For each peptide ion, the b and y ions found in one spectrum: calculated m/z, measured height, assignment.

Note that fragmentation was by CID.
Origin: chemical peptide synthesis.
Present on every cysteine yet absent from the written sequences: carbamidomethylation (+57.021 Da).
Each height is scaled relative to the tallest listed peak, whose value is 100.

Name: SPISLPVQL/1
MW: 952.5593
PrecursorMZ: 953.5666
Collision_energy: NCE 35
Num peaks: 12
298.1761 2 b3+
359.2289 1 y3+
385.2082 1 b4+
456.2816 100 y4+
498.2922 11 b5+
569.3657 9 y5+
595.3450 3 b6+
656.3978 6 y6+
694.4134 12 b7+
769.4818 2 y7+
822.4720 22 b8+
866.5346 1 y8+

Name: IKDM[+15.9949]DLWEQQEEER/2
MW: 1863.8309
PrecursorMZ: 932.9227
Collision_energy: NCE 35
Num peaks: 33
304.1616 10 y2+
357.2133 7 b3+
433.2041 11 y3+
474.2069 1 y7++
504.2487 3 b4+
524.2444 1 b8++
562.2467 16 y4+
567.2465 1 y8++
588.2737 1 b9++
619.2756 32 b5+
652.3030 1 b10++
690.3053 20 y5+
716.8243 1 b11++
732.3597 20 b6+
754.8198 1 y11++
781.3456 1 b12++
812.3332 2 y12++
818.3639 49 y6+
845.8669 1 b13++
876.3807 29 y13++
918.4390 26 b7+
947.4065 69 y7+
1047.4816 19 b8+
1133.4858 100 y8+
1175.5402 8 b9+
1246.5698 78 y9+
1303.5988 8 b10+
1361.5968 20 y10+
1432.6414 7 b11+
1508.6322 19 y11+
1561.6840 10 b12+
1623.6592 35 y12+
1690.7264 7 b13+

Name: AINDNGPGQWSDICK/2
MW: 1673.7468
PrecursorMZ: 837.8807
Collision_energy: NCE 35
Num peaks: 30
299.1714 3 b3+
307.1435 30 y2+
414.1983 12 b4+
420.2275 23 y3+
497.2266 2 y8++
528.2413 12 b5+
535.2545 28 y4+
574.2637 3 y10++
585.2627 15 b6+
622.2865 72 y5+
631.2852 11 y11++
682.3155 7 b7+
688.7986 8 y12++
739.3369 6 b8+
745.8201 88 y13++
802.3621 18 y14++
808.3658 100 y6+
867.3955 13 b9+
936.4244 10 y7+
993.4459 6 y8+
1053.4749 18 b10+
1090.4987 66 y9+
1140.5068 9 b11+
1147.5200 70 y10+
1255.5338 13 b12+
1261.5630 27 y11+
1368.6179 18 b13+
1376.5900 15 y12+
1490.6328 3 y13+
1528.6486 9 b14+

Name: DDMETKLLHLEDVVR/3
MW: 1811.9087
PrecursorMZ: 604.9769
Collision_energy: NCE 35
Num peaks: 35
175.1190 2 y1+
231.0612 7 b2+
274.1874 2 y2+
309.1663 1 y5++
360.6471 1 b6++
362.1017 8 b3+
365.7083 3 y6++
373.2558 24 y3+
434.2378 42 y7++
488.2827 23 y4+
490.7798 7 y8++
491.1442 10 b4+
542.2606 55 b9++
547.3218 24 y9++
592.1919 7 b5+
611.3693 12 y10++
617.3253 54 y5+
661.8932 100 y11++
663.3239 15 b11++
720.8374 17 b12++
726.4145 77 y12++
730.4094 80 y6+
770.3716 5 b13++
791.9347 54 y13++
819.9058 3 b14++
833.3710 9 b7+
849.4482 4 y14++
867.4683 23 y7+
946.4550 21 b8+
980.5524 9 y8+
1083.5139 5 b9+
1093.6365 5 y9+
1221.7313 1 y10+
1322.7791 1 y11+
1325.6406 1 b11+

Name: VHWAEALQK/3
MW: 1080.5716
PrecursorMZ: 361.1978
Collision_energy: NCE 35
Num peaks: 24
138.0893 1 y2++
147.1128 4 y1+
194.6314 9 y3++
230.1499 32 y4++
237.1346 8 b2+
247.6292 7 b4++
275.1714 17 y2+
294.6712 3 y5++
312.1505 100 b5++
330.1898 2 y6++
347.6690 47 b6++
388.2554 55 y3+
404.2110 15 b7++
423.2139 10 b3+
423.2294 10 y7++
459.2926 88 y4+
468.2403 6 b8++
491.7589 3 y8++
494.2510 27 b4+
588.3351 6 y5+
623.2936 23 b5+
659.3723 1 y6+
694.3307 9 b6+
807.4148 1 b7+